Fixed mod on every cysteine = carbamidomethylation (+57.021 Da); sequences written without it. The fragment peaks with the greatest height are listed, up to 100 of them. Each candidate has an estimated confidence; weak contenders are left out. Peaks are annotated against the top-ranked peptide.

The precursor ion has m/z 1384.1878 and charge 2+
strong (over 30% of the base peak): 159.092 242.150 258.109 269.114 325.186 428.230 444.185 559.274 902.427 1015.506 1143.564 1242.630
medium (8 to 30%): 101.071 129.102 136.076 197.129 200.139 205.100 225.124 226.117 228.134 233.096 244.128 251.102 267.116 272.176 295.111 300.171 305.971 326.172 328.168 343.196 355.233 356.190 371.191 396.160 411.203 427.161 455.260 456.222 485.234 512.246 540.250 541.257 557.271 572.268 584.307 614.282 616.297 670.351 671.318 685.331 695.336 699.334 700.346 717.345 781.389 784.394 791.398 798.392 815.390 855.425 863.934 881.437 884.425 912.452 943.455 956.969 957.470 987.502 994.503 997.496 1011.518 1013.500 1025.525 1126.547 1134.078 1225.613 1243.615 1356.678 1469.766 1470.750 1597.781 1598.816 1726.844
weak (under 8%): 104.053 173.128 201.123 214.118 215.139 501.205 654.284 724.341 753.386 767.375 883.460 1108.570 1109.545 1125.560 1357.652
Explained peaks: 269.114 y2, 501.205 y4, 614.282 y5, 855.425 y7, 201.123 b2, 559.274 b5, 616.297 b6, 717.345 b7, 902.427 b9, 1015.506 b10, 1143.564 b11, 1242.630 b12, 1356.678 b13, 1469.766 b14, 1726.844 b16, 863.934 b16^2+, 956.969 b17^2+, 1013.500 b18^2+, 1134.078 b20^2+, 251.102 y2-18, 724.341 y6-18, 541.257 b5-18, 699.334 b7-18, 884.425 b9-18, 997.496 b10-18, 1125.560 b11-18, 1126.547 b11-17, 1225.613 b12-17, 173.128 a2, 325.186 internal-QLT-18, 343.196 internal-QLT, 355.233 internal-LQL, 356.190 internal-NIQ, 371.191 internal-IQE, 396.160 internal-TMY, 428.230 internal-WLQ, 444.185 internal-QEW, 455.260 internal-IQVN, 485.234 internal-NIQE, 557.271 internal-IQEW, 101.071 imm Q, 104.053 imm M, 136.076 imm Y, 159.092 imm W, 957.470 b17^2+ isotope
Suggested sequence: SLDKDGTGQIQVNIQEWLQLTMYS
Probability correct: 0.99
Modifications: none | Formula: C121H191N31O41S | Precursor error: +2.7 ppm | Share of listed intensity explained: 52% | Bond coverage: 16 of 23 | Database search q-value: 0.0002 | Taxon: Homo sapiens | Neutral mass: 2766.361 Da | Residues whose order the peaks leave open: S1-L2, D3-D5, G8-Q9, Q15-E16, T21-M22, Y23-S24

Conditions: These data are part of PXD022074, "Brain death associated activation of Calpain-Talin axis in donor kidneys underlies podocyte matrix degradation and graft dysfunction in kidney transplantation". organism=Homo sapiens. Protease: trypsin. Source instrument: Q Exactive HF.